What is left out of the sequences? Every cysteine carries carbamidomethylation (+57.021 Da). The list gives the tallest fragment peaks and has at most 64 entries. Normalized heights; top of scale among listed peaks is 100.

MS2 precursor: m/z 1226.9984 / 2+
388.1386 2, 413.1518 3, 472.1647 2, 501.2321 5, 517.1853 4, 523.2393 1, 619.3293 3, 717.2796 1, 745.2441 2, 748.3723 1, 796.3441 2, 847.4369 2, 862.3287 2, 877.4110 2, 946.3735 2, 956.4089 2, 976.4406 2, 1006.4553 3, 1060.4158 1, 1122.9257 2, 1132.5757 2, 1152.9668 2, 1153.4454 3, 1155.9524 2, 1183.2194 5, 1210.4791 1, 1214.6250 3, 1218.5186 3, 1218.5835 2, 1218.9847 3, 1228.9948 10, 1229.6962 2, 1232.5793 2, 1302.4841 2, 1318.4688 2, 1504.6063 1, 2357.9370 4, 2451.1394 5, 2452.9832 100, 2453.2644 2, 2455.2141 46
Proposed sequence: ISDGQEEADDEEEEEEEEITK (90%)
Modified residues: none
Formula: C97H149N23O51
Monoisotopic mass: 2451.9773 Da
Error: +2.0 ppm
Explained intensity: 48%
Bond coverage: 7 of 20
From protein: Protein canopy homolog 4 (Cnpy4, Q8BQ47)
Residues: 213-233
Precursor neutral mass: 2451.982 Da
Residues the ladder does not order: I1-Q5, E6-D10, E17-K21
Annotated peaks:
b5 501.23
y5 619.33
y6 748.37
y7 877.41
y8 1006.46
b10 1060.42
b12 1318.47
precursor 2452.98

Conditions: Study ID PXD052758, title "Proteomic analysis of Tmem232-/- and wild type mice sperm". The sample is from Mus musculus. Experimental condition: material: sperm from caudal epididymis; time: 8 weeks old; multiplexed genotypes: Tmem232 knockout and wild type. Cleavage enzyme: trypsin. Data acquired on timsTOF Pro. The software merged each recognised isotope cluster into one peak at charge 1.